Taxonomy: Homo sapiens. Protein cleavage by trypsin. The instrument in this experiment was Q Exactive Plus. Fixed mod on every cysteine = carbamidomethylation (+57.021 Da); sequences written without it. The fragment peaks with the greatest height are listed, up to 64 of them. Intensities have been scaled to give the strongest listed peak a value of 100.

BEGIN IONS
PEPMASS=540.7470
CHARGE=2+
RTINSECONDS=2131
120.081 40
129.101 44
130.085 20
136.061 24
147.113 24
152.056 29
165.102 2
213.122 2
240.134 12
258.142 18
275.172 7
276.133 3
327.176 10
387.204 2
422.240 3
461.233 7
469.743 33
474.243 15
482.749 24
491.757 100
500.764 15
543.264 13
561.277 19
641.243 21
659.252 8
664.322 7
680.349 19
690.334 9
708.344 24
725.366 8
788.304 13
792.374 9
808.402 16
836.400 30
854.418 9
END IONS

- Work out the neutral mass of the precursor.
  (m/z − 1.00728) × 2 = 1079.479 Da.

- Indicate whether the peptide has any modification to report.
  Yes. Modification(s): phosphorylation on S3.

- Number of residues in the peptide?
  8 residues in total.

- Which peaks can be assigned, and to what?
  y1+ +K 147.113
y2+ +Q 275.172
y3+ +F 422.240
b5+ 659.252
y1-H2O+ 129.101
y1-NH3+ 130.085
y2-NH3+ 258.142
y6-H3PO4+ 725.366
b3-H3PO4+ 327.176
b4-H3PO4+ 474.243
b5-H3PO4+ 561.277
b5-H2O+ 641.243
b6-H3PO4+ 708.344
b6-H2O+ 788.304
b7-H3PO4+ 836.400
prec-H3PO4++ 491.757
int. FQ 276.133
imm F 120.081

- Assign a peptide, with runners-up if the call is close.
  RTS[Phospho]FSFQK
Estimated confidence: 90%

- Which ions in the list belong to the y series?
  y1, y2 and y3.

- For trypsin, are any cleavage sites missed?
  Number missed: 1, directly after R1.